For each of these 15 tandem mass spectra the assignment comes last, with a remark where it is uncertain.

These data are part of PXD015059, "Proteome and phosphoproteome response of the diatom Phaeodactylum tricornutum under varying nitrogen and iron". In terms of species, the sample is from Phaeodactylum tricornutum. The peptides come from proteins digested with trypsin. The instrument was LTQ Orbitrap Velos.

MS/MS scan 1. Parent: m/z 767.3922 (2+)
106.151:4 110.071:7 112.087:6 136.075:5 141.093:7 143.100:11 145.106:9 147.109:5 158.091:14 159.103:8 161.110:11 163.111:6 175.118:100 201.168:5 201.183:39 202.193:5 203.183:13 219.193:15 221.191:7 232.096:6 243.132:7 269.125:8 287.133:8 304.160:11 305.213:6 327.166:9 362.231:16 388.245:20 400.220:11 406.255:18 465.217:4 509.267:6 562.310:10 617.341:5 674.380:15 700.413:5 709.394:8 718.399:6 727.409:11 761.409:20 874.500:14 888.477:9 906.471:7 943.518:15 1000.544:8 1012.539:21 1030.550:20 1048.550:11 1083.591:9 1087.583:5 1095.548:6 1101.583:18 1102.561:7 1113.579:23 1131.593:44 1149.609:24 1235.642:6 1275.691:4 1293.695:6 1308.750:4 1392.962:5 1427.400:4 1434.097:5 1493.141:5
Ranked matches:
* [+304.2054]-TSS[+79.9663]LSGSLLER - very high
Modifications: an iTRAQ 8-plex tag on the N-terminus and phosphorylation on S3
Molecular formula: C54[13C]7H109N17[15N]O25P
Calculated monoisotopic mass: 1532.7754 Da
Share of listed intensity explained: 37%
Precursor neutral mass: 1532.770 Da
Fragment annotation:
  112.087 immonium R-NH3
  158.091 y1-NH3
  175.118 y1
  287.133 y2-NH3
  304.160 y2
  305.213 cleaved tag
  400.220 y3-NH3
  406.255 b1
  562.310 b3-H3PO4
  674.380 y6
  718.399 prec-H3PO4++
  761.409 y7
  874.500 y8
  906.471 b7-H3PO4
  943.518 y9-H3PO4
  1030.550 y10-H3PO4

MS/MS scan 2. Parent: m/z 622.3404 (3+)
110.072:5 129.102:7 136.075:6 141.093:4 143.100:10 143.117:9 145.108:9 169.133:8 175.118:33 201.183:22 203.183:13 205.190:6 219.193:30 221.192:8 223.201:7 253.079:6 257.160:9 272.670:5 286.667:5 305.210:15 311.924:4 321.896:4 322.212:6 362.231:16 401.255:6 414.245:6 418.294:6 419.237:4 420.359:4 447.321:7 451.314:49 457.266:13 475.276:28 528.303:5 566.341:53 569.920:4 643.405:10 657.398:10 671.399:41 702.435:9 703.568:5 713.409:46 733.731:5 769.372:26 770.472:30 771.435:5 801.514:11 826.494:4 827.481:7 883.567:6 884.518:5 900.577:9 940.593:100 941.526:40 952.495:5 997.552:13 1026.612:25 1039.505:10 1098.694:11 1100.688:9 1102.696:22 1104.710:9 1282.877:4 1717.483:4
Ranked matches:
* [+304.2054]-ST[+79.9663]PVVGGGLFDK[+304.2054] - moderate
* [+304.2054]-S[+79.9663]TPVVGGGLFDK[+304.2054] - very low
Precursor neutral mass: 1863.999 Da
Fragment annotation (top candidate):
  305.210 cleaved tag
  451.314 y1
  475.276 b2-H3PO4
  566.341 y2
  671.399 b4-H3PO4
  713.409 y3
  769.372 b4
  770.472 b5-H3PO4
  826.494 y4
  827.481 b6-H3PO4
  884.518 b7-H3PO4
  941.526 b8-H3PO4
  997.552 y7
  1039.505 b8

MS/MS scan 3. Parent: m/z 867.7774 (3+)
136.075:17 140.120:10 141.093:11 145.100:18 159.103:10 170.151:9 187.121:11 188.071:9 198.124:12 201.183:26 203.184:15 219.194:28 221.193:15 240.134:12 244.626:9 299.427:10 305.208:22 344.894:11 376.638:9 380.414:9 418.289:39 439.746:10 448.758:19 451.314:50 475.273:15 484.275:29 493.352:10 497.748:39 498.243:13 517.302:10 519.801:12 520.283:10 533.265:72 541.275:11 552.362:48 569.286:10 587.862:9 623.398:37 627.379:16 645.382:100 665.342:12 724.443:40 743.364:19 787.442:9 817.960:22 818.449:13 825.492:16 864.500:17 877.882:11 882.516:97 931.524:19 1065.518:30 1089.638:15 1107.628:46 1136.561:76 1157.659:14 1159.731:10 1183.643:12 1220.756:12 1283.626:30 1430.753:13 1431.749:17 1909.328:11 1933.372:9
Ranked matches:
* [+304.2054]-LGST[+79.9663]PPGAAFIGS[+79.9663]VGTTATK[+304.2054] - moderate
* [+304.2054]-LGS[+79.9663]TPPGAAFIGS[+79.9663]VGTTATK[+304.2054] - very low
Precursor neutral mass: 2600.310 Da
Fragment annotation (top candidate):
  305.208 cleaved tag
  418.289 b1
  451.314 y1
  541.275 int PPGAAF
  552.362 y2
  623.398 y3
  645.382 b4-H3PO4
  724.443 y4
  743.364 b4
  825.492 y5
  864.500 y6-H2O
  882.516 y6
  1065.518 b8
  1107.628 y9-H3PO4
  1136.561 b9
  1283.626 b10

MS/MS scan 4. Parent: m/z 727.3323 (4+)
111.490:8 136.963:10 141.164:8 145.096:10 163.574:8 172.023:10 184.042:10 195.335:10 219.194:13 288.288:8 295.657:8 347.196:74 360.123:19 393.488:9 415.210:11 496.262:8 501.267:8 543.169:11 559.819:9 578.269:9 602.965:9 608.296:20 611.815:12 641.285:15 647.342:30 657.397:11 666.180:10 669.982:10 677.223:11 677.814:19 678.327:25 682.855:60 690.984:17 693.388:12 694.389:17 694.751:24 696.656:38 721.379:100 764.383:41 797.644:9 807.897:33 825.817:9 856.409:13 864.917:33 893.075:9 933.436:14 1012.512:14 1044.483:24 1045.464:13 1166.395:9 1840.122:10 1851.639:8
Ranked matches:
* [+304.2054]-S[+79.9663]M[+15.9949]SLPDM[+15.9949]NSYAAQQEDDK[+304.2054]R - low
* [+304.2054]-SM[+15.9949]S[+79.9663]LPDM[+15.9949]NSYAAQQEDDK[+304.2054]R - low
Precursor neutral mass: 2905.300 Da
Fragment annotation (top candidate):
  360.123 int PDM[+15.9949]
  608.296 b3-H3PO4
  611.815 y7++
  647.342 y8++
  682.855 y9++
  696.656 y15+++
  721.379 b4-H3PO4
  764.383 y10++
  807.897 y11++
  856.409 y12-NH3++
  864.917 y12++
  1044.483 y15++

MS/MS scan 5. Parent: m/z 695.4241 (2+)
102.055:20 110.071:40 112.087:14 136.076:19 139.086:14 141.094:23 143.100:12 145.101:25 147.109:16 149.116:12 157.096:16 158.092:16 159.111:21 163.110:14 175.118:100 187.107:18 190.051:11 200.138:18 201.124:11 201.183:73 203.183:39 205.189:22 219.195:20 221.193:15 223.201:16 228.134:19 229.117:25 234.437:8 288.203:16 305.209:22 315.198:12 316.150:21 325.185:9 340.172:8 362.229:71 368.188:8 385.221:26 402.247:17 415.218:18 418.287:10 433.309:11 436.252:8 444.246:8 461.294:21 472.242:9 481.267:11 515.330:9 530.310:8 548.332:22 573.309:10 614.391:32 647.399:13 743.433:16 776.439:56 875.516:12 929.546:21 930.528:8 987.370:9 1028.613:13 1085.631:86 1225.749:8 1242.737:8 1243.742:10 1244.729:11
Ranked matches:
* [+304.2054]-GVSVEVINLR - very high
Modifications: an iTRAQ 8-plex tag on the N-terminus
Molecular formula: C54[13C]7H108N17[15N]O18
Calculated monoisotopic mass: 1388.8294 Da
Share of listed intensity explained: 58%
Precursor neutral mass: 1388.834 Da
Fragment annotation:
  102.055 immonium E
  112.087 immonium R-NH3
  158.092 y1-NH3
  159.111 int VS-CO
  175.118 y1
  187.107 int VS
  200.138 int IN-CO
  201.124 int VE-CO
  228.134 int IN
  229.117 int VE
  288.203 y2
  305.209 cleaved tag
  316.150 int SVE
  362.229 b1
  385.221 y3-NH3
  402.247 y3
  415.218 int VSVE
  433.309 a2
  461.294 b2
  515.330 y4
  548.332 b3
  614.391 y5
  647.399 b4
  743.433 y6
  776.439 b5
  875.516 b6
  929.546 y8
  1028.613 y9
  1085.631 b8-NH3

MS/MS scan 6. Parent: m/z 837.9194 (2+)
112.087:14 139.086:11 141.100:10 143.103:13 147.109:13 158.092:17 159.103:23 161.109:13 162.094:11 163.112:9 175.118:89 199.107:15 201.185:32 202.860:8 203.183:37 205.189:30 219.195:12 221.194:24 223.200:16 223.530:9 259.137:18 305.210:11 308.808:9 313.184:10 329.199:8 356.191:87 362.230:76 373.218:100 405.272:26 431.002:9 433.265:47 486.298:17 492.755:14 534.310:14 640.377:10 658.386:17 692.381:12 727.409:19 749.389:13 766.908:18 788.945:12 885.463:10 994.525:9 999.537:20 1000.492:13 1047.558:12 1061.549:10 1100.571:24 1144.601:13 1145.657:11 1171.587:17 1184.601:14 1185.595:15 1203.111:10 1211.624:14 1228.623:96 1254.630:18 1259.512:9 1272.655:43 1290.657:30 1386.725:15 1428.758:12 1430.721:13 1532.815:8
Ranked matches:
* [+304.2054]-GATGTGTS[+79.9663]TAIPTR - moderate
* [+304.2054]-GATGTGTST[+79.9663]AIPTR - very low
Precursor neutral mass: 1673.824 Da
Fragment annotation (top candidate):
  112.087 immonium R-NH3
  158.092 y1-NH3
  175.118 y1
  199.107 int PT
  259.137 y2-NH3
  305.210 cleaved tag
  356.191 y3-NH3
  362.230 b1
  373.218 y3
  405.272 a2
  433.265 b2
  486.298 y4
  534.310 b3
  640.377 y6-H2O
  658.386 y6
  692.381 b5
  727.409 y7-H3PO4
  749.389 b6
  788.945 prec-H3PO4++
  885.463 y9-H3PO4
  1144.601 y12-H3PO4

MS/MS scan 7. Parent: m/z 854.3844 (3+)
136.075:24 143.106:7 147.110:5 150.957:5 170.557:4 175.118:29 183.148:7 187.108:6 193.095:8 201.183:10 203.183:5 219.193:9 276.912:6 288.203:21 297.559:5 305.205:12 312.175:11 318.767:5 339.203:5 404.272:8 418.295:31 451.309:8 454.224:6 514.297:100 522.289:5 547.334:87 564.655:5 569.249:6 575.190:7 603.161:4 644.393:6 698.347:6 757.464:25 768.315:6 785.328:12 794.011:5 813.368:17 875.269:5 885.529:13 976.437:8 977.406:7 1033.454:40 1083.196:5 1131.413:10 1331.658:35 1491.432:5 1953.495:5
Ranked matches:
* [+304.2054]-LEPIQDDTDVGYDS[+79.9663]DPEIR - very high
Modifications: an iTRAQ 8-plex tag on the N-terminus and phosphorylation on S14
Molecular formula: C99[13C]7H166N26[15N]O44P
Calculated monoisotopic mass: 2560.1525 Da
Share of listed intensity explained: 70%
Precursor neutral mass: 2560.131 Da
Fragment annotation:
  136.075 immonium Y
  175.118 y1
  288.203 y2
  339.203 int PIQ
  418.295 b1
  454.224 int PIQD
  514.297 y4
  547.334 b2
  644.393 b3
  698.347 y6-H3PO4
  757.464 b4
  813.368 y7-H3PO4
  885.529 b5
  976.437 y8-H3PO4
  1033.454 y9-H3PO4
  1131.413 y9
  1331.658 b9

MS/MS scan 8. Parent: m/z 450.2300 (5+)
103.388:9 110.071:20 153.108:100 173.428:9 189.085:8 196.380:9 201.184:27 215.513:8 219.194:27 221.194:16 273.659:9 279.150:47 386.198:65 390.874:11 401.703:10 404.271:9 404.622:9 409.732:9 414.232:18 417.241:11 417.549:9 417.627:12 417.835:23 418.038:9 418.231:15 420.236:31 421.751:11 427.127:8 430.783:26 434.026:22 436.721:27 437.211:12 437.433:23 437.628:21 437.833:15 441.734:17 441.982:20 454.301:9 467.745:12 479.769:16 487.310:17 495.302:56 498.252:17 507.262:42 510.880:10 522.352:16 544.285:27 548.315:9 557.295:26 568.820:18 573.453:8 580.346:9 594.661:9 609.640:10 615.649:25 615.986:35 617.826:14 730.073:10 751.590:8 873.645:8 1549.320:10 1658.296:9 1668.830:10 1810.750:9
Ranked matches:
* [+304.2054]-DHVDELM[+15.9949]EIRAS[+79.9663]K[+304.2054] - very high
Modifications: an iTRAQ 8-plex tag on the N-terminus, oxidation on M7, phosphorylation on S12 and an iTRAQ 8-plex tag on K13
Molecular formula: C78[13C]14H156N25[15N]2O33PS
Calculated monoisotopic mass: 2246.1228 Da
Share of listed intensity explained: 33%
Precursor neutral mass: 2246.114 Da
Fragment annotation:
  110.071 immonium H
  279.150 b2++
  386.198 b4++
  420.236 b1
  430.783 y5-H3PO4++
  479.769 y5++
  495.302 y6-H3PO4++
  498.252 b6-H2O++
  507.262 b6++
  544.285 y6++
  557.295 b2
  568.820 y7-H3PO4++

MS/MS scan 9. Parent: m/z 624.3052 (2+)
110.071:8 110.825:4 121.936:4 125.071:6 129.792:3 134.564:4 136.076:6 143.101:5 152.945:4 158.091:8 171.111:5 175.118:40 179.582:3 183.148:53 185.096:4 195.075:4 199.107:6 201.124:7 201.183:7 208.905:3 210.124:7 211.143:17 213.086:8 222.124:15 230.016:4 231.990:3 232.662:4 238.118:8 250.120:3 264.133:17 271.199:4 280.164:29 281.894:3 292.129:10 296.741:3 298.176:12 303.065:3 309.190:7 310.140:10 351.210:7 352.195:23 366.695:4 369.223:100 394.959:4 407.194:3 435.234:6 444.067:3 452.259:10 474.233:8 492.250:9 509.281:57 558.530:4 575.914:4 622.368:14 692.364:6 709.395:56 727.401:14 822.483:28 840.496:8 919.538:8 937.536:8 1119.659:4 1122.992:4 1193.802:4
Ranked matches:
* [+42.0106]-STPLSIGT[+79.9663]PPR - very high
Modifications: acetylation on the N-terminus and phosphorylation on T8
Molecular formula: C51H87N14O20P
Calculated monoisotopic mass: 1246.5959 Da
Share of listed intensity explained: 66%
Precursor neutral mass: 1246.596 Da
Fragment annotation:
  158.091 y1-NH3
  171.111 int IG
  175.118 y1
  183.148 int PL-CO
  199.107 int TP
  201.124 int LS
  211.143 int PL
  213.086 b2-H2O
  280.164 int PLS-H2O
  298.176 int PLS
  310.140 b3-H2O
  352.195 y3-NH3
  369.223 y3
  452.259 y4-H3PO4
  509.281 y5-H3PO4
  622.368 y6-H3PO4
  709.395 y7-H3PO4
  822.483 y8-H3PO4
  919.538 y9-H3PO4

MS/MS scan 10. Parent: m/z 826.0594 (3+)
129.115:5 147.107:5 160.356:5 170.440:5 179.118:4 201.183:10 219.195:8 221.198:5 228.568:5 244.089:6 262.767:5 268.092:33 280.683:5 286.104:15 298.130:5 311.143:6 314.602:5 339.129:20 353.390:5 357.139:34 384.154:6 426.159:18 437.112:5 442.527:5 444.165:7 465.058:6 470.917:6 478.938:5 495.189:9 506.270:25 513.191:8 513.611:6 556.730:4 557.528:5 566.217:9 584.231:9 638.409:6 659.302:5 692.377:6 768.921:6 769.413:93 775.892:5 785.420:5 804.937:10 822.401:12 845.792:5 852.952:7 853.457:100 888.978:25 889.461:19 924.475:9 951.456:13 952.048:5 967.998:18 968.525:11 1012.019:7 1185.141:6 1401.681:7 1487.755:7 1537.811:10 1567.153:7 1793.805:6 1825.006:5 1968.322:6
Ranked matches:
* [+42.0106]-SS[+79.9663]SASSAAPAPGK[+304.2054]ESTQPSFR - low
* [+42.0106]-SSS[+79.9663]ASSAAPAPGK[+304.2054]ESTQPSFR - very low
* [+42.0106]-S[+79.9663]SSASSAAPAPGK[+304.2054]ESTQPSFR - very low
Precursor neutral mass: 2475.156 Da
Fragment annotation (top candidate):
  286.104 b3-H3PO4
  357.139 b4-H3PO4
  437.112 b4-H2O
  444.165 b5-H3PO4
  506.270 y4
  692.377 y9++
  769.413 y11++
  804.937 y12++
  822.401 y7
  853.457 y13++
  888.978 y14++
  951.456 y8
  967.998 y16++
  1537.811 y11

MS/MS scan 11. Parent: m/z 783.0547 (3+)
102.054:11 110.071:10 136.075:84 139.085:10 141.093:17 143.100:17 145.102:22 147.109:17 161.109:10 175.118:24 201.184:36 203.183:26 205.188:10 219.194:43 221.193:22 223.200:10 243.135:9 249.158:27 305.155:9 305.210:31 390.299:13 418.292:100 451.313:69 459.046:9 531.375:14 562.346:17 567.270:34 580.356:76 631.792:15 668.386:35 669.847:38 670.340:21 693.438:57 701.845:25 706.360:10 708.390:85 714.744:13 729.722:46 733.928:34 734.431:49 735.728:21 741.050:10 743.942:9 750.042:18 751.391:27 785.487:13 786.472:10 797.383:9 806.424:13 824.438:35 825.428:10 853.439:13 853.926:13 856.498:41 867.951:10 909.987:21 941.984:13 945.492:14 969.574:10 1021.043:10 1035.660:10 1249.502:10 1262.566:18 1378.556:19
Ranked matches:
* [+304.2054]-IYSSS[+79.9663]PDDELYLEK[+304.2054] - moderate
* [+304.2054]-IYSS[+79.9663]SPDDELYLEK[+304.2054] - very low
Precursor neutral mass: 2346.142 Da
Fragment annotation (top candidate):
  102.054 immonium E
  136.075 immonium Y
  305.210 cleaved tag
  390.299 a1
  418.292 b1
  451.313 y1
  562.346 y2-H2O
  580.356 y2
  668.386 b3
  693.438 y3
  824.438 b5-H3PO4
  856.498 y4
  969.574 y5
  1378.556 b9

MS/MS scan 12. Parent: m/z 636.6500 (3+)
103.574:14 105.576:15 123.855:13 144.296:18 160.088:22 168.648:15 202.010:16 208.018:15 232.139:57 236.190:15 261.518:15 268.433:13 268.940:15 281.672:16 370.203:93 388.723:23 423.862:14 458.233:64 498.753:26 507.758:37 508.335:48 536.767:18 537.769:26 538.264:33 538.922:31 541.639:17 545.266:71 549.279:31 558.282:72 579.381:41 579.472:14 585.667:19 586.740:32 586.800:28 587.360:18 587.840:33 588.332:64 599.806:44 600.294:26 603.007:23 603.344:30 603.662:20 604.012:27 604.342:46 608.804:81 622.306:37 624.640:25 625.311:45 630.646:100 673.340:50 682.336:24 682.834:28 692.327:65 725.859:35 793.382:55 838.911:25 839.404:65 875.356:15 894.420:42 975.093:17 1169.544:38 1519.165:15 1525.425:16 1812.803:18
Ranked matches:
* [+304.2054]-RYDSSTTTFSPEGR - very high
Modifications: an iTRAQ 8-plex tag on the N-terminus
Molecular formula: C74[13C]7H126N23[15N]O29
Calculated monoisotopic mass: 1906.9328 Da
Share of listed intensity explained: 50%
Precursor neutral mass: 1906.928 Da
Fragment annotation:
  232.139 y2
  370.203 b3++
  458.233 y4
  498.753 b6-H2O++
  507.758 b6++
  545.266 y5
  549.279 b7-H2O++
  558.282 b7++
  599.806 b8-H2O++
  600.294 b8-NH3++
  608.804 b8++
  630.646 prec-H2O+++
  673.340 b9-H2O++
  682.336 b9++
  682.834 b9++ 13C
  692.327 y6
  725.859 b10++
  793.382 y7
  838.911 b12++
  894.420 y8
  1169.544 y11

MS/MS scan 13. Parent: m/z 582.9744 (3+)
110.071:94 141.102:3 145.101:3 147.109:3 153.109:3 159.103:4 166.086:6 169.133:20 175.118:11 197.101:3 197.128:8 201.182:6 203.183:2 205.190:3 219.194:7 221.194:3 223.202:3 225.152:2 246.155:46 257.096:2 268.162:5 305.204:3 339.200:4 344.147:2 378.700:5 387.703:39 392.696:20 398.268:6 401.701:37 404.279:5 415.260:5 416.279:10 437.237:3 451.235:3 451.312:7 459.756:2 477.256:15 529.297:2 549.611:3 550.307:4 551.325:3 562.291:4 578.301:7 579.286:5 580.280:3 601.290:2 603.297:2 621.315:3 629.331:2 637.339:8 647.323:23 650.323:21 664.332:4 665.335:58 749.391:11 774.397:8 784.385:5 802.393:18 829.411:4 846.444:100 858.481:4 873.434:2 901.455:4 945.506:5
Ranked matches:
* [+304.2054]-GDTSHVPVAAFDAR - very high
Modifications: an iTRAQ 8-plex tag on the N-terminus
Molecular formula: C69[13C]7H119N22[15N]O24
Calculated monoisotopic mass: 1745.9004 Da
Share of listed intensity explained: 76%
Precursor neutral mass: 1745.901 Da
Fragment annotation:
  110.071 immonium H
  169.133 int VP-CO
  175.118 y1
  197.128 int VP
  246.155 y2
  268.162 int PVA
  339.200 int PVAA
  392.696 b5-H2O++
  401.701 b5++
  451.235 b6++
  477.256 b2
  550.307 a3
  578.301 b3
  579.286 y5
  601.290 int PVAAFD
  637.339 a4
  647.323 b4-H2O
  650.323 y6
  665.335 b4
  749.391 y7
  774.397 a5
  784.385 b5-H2O
  802.393 b5
  829.411 y8-NH3
  846.444 y8
  901.455 b6
  945.506 y9

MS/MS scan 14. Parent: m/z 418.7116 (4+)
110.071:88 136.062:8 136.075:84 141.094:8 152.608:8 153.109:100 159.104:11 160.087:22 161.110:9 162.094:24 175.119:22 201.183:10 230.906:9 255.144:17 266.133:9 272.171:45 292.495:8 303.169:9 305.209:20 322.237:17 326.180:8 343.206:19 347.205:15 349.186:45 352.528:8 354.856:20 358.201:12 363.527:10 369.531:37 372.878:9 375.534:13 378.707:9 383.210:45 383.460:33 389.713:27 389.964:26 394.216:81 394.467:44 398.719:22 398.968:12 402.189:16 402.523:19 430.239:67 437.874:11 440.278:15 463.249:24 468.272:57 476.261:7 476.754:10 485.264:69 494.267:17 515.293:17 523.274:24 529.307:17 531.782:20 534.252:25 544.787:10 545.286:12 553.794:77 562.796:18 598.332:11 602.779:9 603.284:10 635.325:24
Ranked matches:
* [+304.2054]-YHNRTS[+79.9663]VSAPR - moderate
* [+304.2054]-YHNRT[+79.9663]SVSAPR - very low
Precursor neutral mass: 1670.817 Da
Fragment annotation (top candidate):
  110.071 immonium H
  136.075 immonium Y
  175.119 y1
  255.144 y2-NH3
  272.171 y2
  292.495 b4+++
  303.169 b2++
  305.209 cleaved tag
  326.180 b5+++
  343.206 y3
  394.216 prec-H3PO4++++
  394.467 prec-H3PO4++++ 13C
  402.189 y10+++
  402.523 y10+++ 13C
  430.239 y4
  440.278 a1
  468.272 b1
  485.264 y9-H3PO4++
  523.274 b6-H3PO4++
  529.307 y5
  534.252 y9++
  553.794 y10-H3PO4++
  598.332 y6-H3PO4
  602.779 y10++
  603.284 y10++ 13C

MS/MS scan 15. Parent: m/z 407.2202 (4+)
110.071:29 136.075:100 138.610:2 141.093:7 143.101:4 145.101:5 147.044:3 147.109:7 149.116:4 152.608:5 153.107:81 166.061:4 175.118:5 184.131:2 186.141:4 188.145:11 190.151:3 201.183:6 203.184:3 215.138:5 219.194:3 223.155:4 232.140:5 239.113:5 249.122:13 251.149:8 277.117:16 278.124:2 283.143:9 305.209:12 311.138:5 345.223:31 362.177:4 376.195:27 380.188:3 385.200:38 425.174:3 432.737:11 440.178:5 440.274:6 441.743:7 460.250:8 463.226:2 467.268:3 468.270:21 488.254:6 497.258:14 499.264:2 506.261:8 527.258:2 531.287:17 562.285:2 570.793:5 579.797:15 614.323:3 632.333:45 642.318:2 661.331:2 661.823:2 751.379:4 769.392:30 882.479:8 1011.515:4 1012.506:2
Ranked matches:
* [+304.2054]-YFEIHTADLGR - very high
Modifications: an iTRAQ 8-plex tag on the N-terminus
Molecular formula: C67[13C]7H112N19[15N]O21
Calculated monoisotopic mass: 1624.8516 Da
Share of listed intensity explained: 71%
Precursor neutral mass: 1624.852 Da
Fragment annotation:
  110.071 immonium H
  136.075 immonium Y
  175.118 y1
  223.155 int IH-CO
  232.140 y2
  239.113 int HT
  249.122 int FE-CO
  251.149 int IH
  277.117 int FE
  305.209 cleaved tag
  345.223 y3
  376.195 y7-H2O++
  385.200 y7++
  425.174 int HTAD
  432.737 y8-H2O++
  440.274 a1
  441.743 y8++
  460.250 y4
  468.270 b1
  497.258 y9-H2O++
  506.261 y9++
  527.258 int FEIH
  531.287 y5
  570.793 y10-H2O++
  579.797 y10++
  614.323 y6-H2O
  632.333 y6
  751.379 y7-H2O
  769.392 y7
  882.479 y8
  1011.515 y9